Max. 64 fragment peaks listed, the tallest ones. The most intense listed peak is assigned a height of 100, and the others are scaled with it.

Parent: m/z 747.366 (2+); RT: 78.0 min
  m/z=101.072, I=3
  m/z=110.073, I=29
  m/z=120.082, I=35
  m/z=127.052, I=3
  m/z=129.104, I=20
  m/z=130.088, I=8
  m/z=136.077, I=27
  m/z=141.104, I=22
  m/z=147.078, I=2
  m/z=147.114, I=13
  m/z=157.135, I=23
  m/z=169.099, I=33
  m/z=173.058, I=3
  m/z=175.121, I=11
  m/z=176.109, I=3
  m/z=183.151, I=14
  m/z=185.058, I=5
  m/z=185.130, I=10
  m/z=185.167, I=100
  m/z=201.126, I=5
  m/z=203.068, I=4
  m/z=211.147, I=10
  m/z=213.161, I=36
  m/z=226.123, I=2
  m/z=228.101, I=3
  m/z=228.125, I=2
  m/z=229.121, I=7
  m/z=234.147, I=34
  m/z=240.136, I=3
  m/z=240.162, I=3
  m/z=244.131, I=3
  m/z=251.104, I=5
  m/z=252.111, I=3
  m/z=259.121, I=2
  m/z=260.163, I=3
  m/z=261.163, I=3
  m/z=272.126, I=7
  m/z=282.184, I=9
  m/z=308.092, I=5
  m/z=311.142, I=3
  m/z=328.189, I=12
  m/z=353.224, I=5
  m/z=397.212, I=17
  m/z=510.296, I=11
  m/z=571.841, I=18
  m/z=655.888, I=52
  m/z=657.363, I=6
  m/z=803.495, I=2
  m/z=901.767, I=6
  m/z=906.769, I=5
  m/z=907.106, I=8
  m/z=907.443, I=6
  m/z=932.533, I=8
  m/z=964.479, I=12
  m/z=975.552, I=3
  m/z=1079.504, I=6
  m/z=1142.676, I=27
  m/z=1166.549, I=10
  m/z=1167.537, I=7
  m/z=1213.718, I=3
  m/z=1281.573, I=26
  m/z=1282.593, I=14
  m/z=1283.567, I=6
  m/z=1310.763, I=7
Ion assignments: 185.167 a(2), 213.161 b(2), 120.082 F immonium, 234.147 y(2), 136.077 Y immonium, 1281.573 y(11), 129.104 y(1)-H2O, 397.212 y(3), 147.114 y(1), 964.479 y(8), 328.189 b(3), 510.296 y(4), 1166.549 y(10), 130.088 y(1)-NH3, 229.121 internal LD, 1079.504 y(9), 657.363 y(5), 251.104 internal SY, 201.126 internal LD-CO, 185.058 internal DS-H2O, 203.068 internal DS, 173.058 internal DG, 311.142 internal YF, 261.163 internal FL
Match: VLDSDGSYFLYSK, probability 98%
Modified residues: none; Formula: C69H100N14O23; Explained intensity: 51%; Backbone bonds with an ion: 9 of 12; Source protein: Immunoglobulin heavy constant mu (IGHM, G1THZ6); Measured neutral mass: 1492.717 Da

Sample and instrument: Sample from Oryctolagus sp. 'Rabbit_OD'. Antibody denatured in SDC/TCEP, alkylated with chloroacetamide, digested with various proteases (trypsin, chymotrypsin, LysC, GluC, AspN, others); antibody-peptide complexes cross-linked with DSS, DSSO or TBDSPP; nanoLC-MS/MS on Orbitrap instruments, some with FAIMS. Conditions of this sample: material: purified SUMO-remnant antibody; treatment: cross-linked with NQTGG peptide (DSS). Peptides were generated by digestion with trypsin.